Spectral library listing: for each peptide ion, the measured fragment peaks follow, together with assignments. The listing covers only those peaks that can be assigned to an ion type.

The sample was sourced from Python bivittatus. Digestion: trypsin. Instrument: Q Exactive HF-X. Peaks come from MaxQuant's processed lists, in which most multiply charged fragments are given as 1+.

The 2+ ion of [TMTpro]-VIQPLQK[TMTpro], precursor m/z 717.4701
305.21 : 51 "intact tag" | 339.20 : 8 "int. IQP" | 376.29 : 41 "a1" | 404.28 : 96 "b1" | 451.32 : 52 "y1"
489.37 : 5 "a2" | 517.37 : 48 "b2" | 562.35 : 10 "y2-NH3" | 579.38 : 23 "y2" | 617.43 : 9 "a3"
645.43 : 65 "b3" | 692.46 : 8 "y3" | 789.52 : 100 "y4" | 855.56 : 11 "b5" | 900.55 : 19 "y5-NH3"
917.57 : 9 "y5" | 983.62 : 8 "b6" | 1030.66 : 18 "y6"
Probability correct: 0.99

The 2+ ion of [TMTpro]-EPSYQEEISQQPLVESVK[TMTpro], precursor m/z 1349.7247
305.21 : 11 "intact tag" | 406.26 : 13 "a1" | 434.26 : 88 "b1" | 439.26 : 3 "int. PLVE" | 451.32 : 59 "y1"
476.21 : 4 "int. PSYQ" | 550.39 : 17 "y2" | 605.26 : 3 "int. PSYQE" | 618.34 : 10 "b3" | 637.42 : 42 "y3"
734.30 : 10 "int. PSYQEE" | 748.45 : 7 "y4-H2O" | 753.41 : 7 "a4" | 763.40 : 3 "b4-H2O" | 766.46 : 40 "y4"
781.41 : 16 "b4" | 865.53 : 23 "y5" | 909.46 : 17 "b5" | 1038.51 : 18 "b6" | 1057.66 : 6 "y7-H2O"
1075.67 : 100 "y7" | 1139.55 : 4 "a7" | 1149.54 : 3 "b7-H2O" | 1167.55 : 41 "b7" | 1186.70 : 12 "y8-NH3"
1203.73 : 13 "y8" | 1252.64 : 4 "a8" | 1280.63 : 39 "b8" | 1314.76 : 4 "y9-NH3" | 1331.79 : 4 "y9"
1367.67 : 13 "b9" | 1401.80 : 3 "y10-NH3" | 1418.82 : 25 "y10" | 1789.99 : 4 "y13"
Probability correct: 0.99

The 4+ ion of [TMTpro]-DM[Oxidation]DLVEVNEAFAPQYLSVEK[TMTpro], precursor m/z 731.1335
120.08 : 15 "imm F" | 136.08 : 28 "imm Y" | 198.12 : 6 "int. PQ-CO" | 201.12 : 8 "int. LS" | 226.12 : 48 "int. PQ"
229.12 : 12 "int. DL" | 244.09 : 18 "int. NE" | 305.21 : 10 "intact tag" | 315.13 : 13 "int. NEA" | 325.15 : 5 "int. EVN-H2O"
343.16 : 9 "int. EVN" | 389.18 : 27 "int. PQY" | 420.24 : 6 "b1" | 451.32 : 76 "y1" | 502.27 : 10 "int. PQYL"
562.35 : 16 "y2-H2O" | 567.28 : 8 "b2" | 580.36 : 100 "y2" | 618.31 : 14 "b3-CH4SO" | 661.42 : 9 "y3-H2O"
679.43 : 27 "y3" | 682.30 : 88 "b3" | 766.46 : 63 "y4" | 767.39 : 10 "a4" | 795.39 : 95 "b4"
830.46 : 10 "b5-CH4SO" | 866.46 : 6 "a5" | 879.55 : 20 "y5" | 894.46 : 68 "b5" | 959.50 : 15 "b6-CH4SO"
1023.50 : 76 "b6" | 1042.61 : 12 "y6" | 1122.57 : 24 "b7" | 1267.72 : 24 "y8"
Probability correct: 0.99

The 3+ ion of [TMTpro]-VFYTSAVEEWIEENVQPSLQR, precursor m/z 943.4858
120.08 : 3 "imm F" | 136.08 : 9 "imm Y" | 159.09 : 56 "imm W" | 175.12 : 14 "y1" | 201.12 : 3 "int. SL"
229.12 : 6 "int. VE" | 241.08 : 7 "int. EE-H2O" | 243.13 : 5 "int. IE" | 259.09 : 9 "int. EE" | 272.18 : 6 "int. WI-CO"
286.15 : 2 "y2-NH3" | 300.17 : 4 "int. WI" | 303.18 : 8 "y2" | 305.21 : 4 "intact tag" | 316.13 : 3 "int. EW"
343.16 : 3 "int. ENV" | 355.12 : 4 "int. EEN-H2O" | 358.16 : 6 "int. VEE" | 373.14 : 3 "int. EEN" | 399.23 : 3 "y3-NH3"
404.28 : 15 "b1" | 416.26 : 3 "y3" | 426.23 : 3 "int. QPSL" | 503.29 : 4 "y4" | 551.35 : 15 "b2"
582.34 : 2 "y5-H2O" | 583.32 : 7 "y5-NH3" | 600.35 : 100 "y5" | 710.39 : 4 "y6-H2O" | 711.38 : 8 "y6-NH3"
714.41 : 18 "b3" | 728.40 : 36 "y6" | 815.46 : 15 "b4" | 827.47 : 14 "y7" | 884.48 : 21 "b5-H2O"
902.50 : 16 "b5" | 941.52 : 26 "y8" | 955.52 : 53 "b6-H2O" | 973.53 : 62 "b6" | 1053.53 : 3 "y9-NH3"
1070.56 : 25 "y9" | 1072.60 : 62 "b7" | 1182.58 : 13 "y10-NH3" | 1199.60 : 52 "y10" | 1201.64 : 25 "b8"
1295.66 : 3 "y11-NH3" | 1312.69 : 31 "y11" | 1330.68 : 75 "b9" | 1498.76 : 13 "y12" | 1516.76 : 28 "b10"
1627.81 : 4 "y13"
Probability correct: 0.99

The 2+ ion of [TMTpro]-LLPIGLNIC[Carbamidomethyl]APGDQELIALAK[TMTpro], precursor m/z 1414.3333
305.21 : 22 "intact tag" | 390.30 : 9 "a1" | 418.30 : 92 "b1" | 451.32 : 66 "y1" | 522.36 : 50 "y2"
531.38 : 100 "b2" | 608.37 : 10 "int. PIGLNI" | 635.44 : 23 "y3" | 640.29 : 9 "int. PGDQEL" | 706.48 : 46 "y4"
741.52 : 28 "b4" | 798.54 : 14 "b5" | 819.56 : 15 "y5" | 911.62 : 8 "b6" | 1025.66 : 21 "b7"
1138.75 : 22 "b8" | 1189.74 : 19 "y8" | 1298.78 : 14 "b9" | 1369.81 : 27 "b10" | 1458.85 : 49 "y11"
Probability correct: 0.99